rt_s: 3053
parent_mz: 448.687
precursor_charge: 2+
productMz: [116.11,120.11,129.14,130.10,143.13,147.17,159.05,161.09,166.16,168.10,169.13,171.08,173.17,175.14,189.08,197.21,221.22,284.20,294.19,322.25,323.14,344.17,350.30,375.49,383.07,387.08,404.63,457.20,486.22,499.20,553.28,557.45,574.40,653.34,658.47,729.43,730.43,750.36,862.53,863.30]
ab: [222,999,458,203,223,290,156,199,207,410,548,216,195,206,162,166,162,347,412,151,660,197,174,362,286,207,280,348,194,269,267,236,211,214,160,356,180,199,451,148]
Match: DEKDDM[+15.9949]K (prob. 85%)
Modifications: oxidation on M6 | Molecular formula: C34H57N9O17S | Calculated monoisotopic mass: 895.3593 Da | Matched intensity: 12% | Bonds covered: 2 of 6 | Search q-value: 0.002 | From protein: Protein LLP homolog (LLPH, Q9BRT6) | Location: 68-74 | Protein's organism: Homo sapiens
Fragment assignments:
mz,ion
129.14,y1-H2O
147.17,y1
294.19,y2
750.36,b6

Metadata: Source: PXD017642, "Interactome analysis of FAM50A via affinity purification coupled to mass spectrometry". Origin (species): Homo sapiens. Sample conditions: strain: HEK-293T/17; material: cells, whole-cell extract; extract: streptavidin affinity purification, on-bead tryptic digest. The digesting enzyme was trypsin. Peptides were fragmented with HCD and the spectra were recorded on Orbitrap Fusion. Low-resolution MS/MS; allow 0.5 m/z on fragment masses.